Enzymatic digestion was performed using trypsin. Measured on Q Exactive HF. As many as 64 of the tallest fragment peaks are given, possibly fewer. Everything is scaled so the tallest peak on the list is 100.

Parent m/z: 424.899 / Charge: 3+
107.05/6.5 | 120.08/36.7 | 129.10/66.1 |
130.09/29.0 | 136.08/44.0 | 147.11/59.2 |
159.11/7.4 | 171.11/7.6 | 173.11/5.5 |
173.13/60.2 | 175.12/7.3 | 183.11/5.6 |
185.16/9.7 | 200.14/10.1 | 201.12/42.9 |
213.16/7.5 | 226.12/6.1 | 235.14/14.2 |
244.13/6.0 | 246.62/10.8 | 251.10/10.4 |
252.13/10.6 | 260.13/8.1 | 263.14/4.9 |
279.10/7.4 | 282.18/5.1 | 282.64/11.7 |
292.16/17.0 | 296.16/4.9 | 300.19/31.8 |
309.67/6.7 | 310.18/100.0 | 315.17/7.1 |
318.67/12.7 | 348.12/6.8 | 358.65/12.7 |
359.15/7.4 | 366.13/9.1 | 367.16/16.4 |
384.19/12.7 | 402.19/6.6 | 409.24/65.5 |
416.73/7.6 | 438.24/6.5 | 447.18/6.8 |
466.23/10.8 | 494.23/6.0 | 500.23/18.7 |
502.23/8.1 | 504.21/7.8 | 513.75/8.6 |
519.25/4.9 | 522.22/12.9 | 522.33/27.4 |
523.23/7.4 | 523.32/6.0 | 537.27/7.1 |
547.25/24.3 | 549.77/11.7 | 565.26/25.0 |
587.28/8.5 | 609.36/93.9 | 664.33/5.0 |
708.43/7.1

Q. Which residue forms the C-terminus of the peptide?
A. Lysine, written K.

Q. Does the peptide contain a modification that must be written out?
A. Negative.

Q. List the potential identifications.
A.
#1 AKDYSVSLVYK | almost certain

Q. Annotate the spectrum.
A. 129.10 [y1-18]; 130.09 [y1-17]; 136.08 [imm(Y)]; 147.11 [y1]; 173.13 [internal SL-28]; 183.11 [b2-17]; 185.16 [internal LV-28]; 200.14 [b2]; 201.12 [internal SL]; 213.16 [internal LV]; 235.14 [internal VY-28]; 244.13 [internal KD]; 251.10 [internal YS]; 263.14 [internal VY]; 279.10 [internal DY]; 282.18 [internal VSL-18]; 292.16 [y2-18]; 300.19 [internal VSL]; 310.18 [y2]; 315.17 [b3]; 348.12 [internal DYS-18]; 366.13 [internal DYS]; 409.24 [y3]; 494.23 [internal KDYS]; 522.33 [y4]; 537.27 [a5]; 547.25 [b5-18]; 565.26 [b5]; 609.36 [y5]; 664.33 [b6]; 708.43 [y6]

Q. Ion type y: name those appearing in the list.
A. y1, y2, y3, y4, y5 and y6.